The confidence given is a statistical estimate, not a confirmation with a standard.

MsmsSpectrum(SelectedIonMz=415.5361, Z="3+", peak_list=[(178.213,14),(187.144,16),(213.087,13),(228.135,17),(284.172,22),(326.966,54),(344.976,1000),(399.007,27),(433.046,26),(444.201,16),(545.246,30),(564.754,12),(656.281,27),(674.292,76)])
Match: VQETIETC(+57.02)HK (probable)
Formula: C51H85N15O19S
Backbone bonds with an ion: 5 of 9
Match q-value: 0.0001
Protein match: Serine/threonine-protein phosphatase 4 regulatory subunit 2-like (LOC113495700, A0A7E5VPX8)
Protein positions: 317-326
Observed mass: 1243.586 Da
Interpreted peaks: b2 at 228.135 | y2 at 284.172 | y3 at 444.201 | y4 at 545.246 | y9-NH3(2+) at 564.754 | y5-H2O at 656.281 | y5 at 674.292

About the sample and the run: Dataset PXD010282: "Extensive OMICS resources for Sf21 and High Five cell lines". The study's record names Spodoptera frugiperda and Trichoplusia ni. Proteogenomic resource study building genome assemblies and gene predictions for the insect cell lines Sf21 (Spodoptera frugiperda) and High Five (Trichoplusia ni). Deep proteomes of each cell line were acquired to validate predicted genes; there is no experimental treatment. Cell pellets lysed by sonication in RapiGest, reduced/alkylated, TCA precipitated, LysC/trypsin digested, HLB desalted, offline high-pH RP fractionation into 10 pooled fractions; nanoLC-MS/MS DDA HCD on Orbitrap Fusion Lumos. Sample details: strain: High Five; material: cells; extract: tryptic peptides, high pH reversed-phase prefractionated; method: MaxQuant Andromeda peak list, HCD FTMS. The peptides result from digestion with trypsin. The software merged each recognised isotope cluster into one peak at charge 1.